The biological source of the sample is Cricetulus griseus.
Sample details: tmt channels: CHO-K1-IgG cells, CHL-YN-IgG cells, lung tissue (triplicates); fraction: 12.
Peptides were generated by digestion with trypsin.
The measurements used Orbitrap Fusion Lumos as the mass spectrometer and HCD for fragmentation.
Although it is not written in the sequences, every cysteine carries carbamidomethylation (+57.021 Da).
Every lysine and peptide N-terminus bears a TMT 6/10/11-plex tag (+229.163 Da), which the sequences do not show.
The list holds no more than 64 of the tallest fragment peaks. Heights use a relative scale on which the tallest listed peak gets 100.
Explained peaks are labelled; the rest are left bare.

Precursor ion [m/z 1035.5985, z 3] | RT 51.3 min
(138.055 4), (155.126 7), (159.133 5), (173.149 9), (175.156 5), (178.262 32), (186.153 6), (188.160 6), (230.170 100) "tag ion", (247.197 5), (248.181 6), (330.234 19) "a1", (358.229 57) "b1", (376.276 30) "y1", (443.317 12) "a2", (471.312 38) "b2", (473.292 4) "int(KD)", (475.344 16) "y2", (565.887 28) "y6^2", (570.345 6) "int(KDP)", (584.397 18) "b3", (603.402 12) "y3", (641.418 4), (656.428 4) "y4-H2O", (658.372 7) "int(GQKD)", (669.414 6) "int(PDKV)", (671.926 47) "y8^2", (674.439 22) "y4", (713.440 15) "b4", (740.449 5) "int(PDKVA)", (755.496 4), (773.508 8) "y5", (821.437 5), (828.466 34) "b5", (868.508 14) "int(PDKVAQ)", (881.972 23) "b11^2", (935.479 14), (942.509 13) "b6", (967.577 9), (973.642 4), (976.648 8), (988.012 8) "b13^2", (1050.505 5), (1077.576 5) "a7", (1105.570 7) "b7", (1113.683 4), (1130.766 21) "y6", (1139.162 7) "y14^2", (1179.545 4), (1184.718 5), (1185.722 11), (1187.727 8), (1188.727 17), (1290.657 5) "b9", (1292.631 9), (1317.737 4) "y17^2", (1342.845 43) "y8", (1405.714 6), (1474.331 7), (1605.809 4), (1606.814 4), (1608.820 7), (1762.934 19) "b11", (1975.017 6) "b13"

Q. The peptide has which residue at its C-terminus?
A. K = lysine.

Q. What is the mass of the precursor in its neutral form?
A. 3103.774 Da, where the mass equals 3 times (m/z − 1.00728).

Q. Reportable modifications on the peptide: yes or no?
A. No modifications to list.

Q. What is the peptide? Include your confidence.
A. QILEDNYGQKDPDKVAQVK
Probability: 99%
Alternative assignments: nothing close

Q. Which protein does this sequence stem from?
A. Farnesyl pyrophosphate synthase (Fdps, A0A9J7HAE3), residues 351 to 369.

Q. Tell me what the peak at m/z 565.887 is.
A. The ion observed at m/z 565.887 is y6^2. It represents the last 6 residues (KVAQVK), charge 2+.

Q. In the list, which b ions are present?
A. b1, b2, b3, b4, b5, b6, b7, b9, b11 and b13.

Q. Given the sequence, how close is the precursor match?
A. We calculate m/z 1035.5969, so the error is +1.5 ppm.